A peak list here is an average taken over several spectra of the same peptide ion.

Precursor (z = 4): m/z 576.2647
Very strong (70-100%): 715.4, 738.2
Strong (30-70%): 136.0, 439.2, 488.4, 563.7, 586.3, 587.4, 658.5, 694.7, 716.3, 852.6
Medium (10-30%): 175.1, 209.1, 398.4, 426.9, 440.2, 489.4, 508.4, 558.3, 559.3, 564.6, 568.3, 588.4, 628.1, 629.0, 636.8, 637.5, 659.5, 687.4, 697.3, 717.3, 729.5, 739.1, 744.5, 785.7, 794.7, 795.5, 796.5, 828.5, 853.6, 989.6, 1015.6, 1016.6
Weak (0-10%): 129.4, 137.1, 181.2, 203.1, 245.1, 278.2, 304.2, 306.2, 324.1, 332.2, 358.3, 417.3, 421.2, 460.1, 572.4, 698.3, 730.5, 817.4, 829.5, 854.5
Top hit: HADDFELSDEQYGHAVAIER, almost certain
Modified residues: none; Chemical formula: C99H144N28O36; Theoretical neutral mass: 2301.0298 Da
Labelled peaks: 715.4: b(6), 738.2: y(13)(2+), 586.3: b(5), 852.6: y(8), 716.3: b(6) M+1, 439.2: b(4), 587.4: y(5), 658.5: y(6), 694.7: y(12)(2+), 136.0: immonium Y, 488.4: y(4), 795.5: y(7), 1015.6: y(9), 853.6: y(8) M+1, 175.1: y(1), 1016.6: y(9) M+1, 794.7: y(14)(2+), 659.5: y(6) M+1, 209.1: b(2), 508.4: y(9)(2+), 588.4: y(5) M+1, 558.3: a(5), 426.9: y(8)(2+), 636.8: y(11)(2+), 440.2: b(4) M+1, 828.5: b(7), 398.4: y(7)(2+), 697.3: b(6)-H2O, 568.3: b(5)-H2O, 489.4: y(4) M+1, 796.5: y(7) M+1, 421.2: b(4)-H2O, 306.2: b(3)-H2O, 304.2: y(2), 572.4: y(10)(2+), 181.2: a(2), 417.3: y(3), 358.3: b(6)(2+), 324.1: b(3)

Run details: The origin of the sample is Zea mays. The method of fragmentation was HCD. Low-resolution MS/MS; allow 0.5 m/z on fragment masses.